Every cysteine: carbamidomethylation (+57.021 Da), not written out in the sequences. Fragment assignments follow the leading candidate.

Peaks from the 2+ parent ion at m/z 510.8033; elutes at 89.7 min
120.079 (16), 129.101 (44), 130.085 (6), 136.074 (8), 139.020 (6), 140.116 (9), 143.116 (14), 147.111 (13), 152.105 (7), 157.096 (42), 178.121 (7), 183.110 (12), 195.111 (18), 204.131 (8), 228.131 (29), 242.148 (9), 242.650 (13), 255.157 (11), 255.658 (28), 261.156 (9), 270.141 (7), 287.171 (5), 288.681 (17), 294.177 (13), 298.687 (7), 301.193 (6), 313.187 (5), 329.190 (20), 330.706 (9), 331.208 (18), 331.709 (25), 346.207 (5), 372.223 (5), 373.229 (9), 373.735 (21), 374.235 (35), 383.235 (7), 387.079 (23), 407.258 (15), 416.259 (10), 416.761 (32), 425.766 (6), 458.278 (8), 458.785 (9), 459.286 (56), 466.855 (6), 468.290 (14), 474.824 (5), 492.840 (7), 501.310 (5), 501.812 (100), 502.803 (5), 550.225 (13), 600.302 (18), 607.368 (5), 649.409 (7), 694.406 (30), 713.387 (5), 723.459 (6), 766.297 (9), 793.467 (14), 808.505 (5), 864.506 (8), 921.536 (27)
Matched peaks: y1 147.111, y2 294.177, y3 407.258, y5 607.368, y6 694.406, y7 793.467, y8 864.506, y9 921.536, b2 157.096, b3 228.131, y1-NH3 130.085, a2 129.101, Imm-F 120.079
Candidate sequences:
- VGAVSSILFK | fairly high
Mods: none
Formula: C48H81N11O13
Theoretical neutral mass: 1019.6015 Da
Share of listed intensity explained: 27%
Backbone bonds with an ion: 8 of 9
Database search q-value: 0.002
Residues whose order the peaks leave open: S6-I7

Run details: RNA-centric pull-down of plant proteins with RNA fragment baits; proteomic LC-MS/MS on an Orbitrap Exploris 480. Experimental condition: organism: Nicotiana benthamiana. Protease: trypsin. How were the spectra acquired? On Orbitrap Exploris 480, using HCD.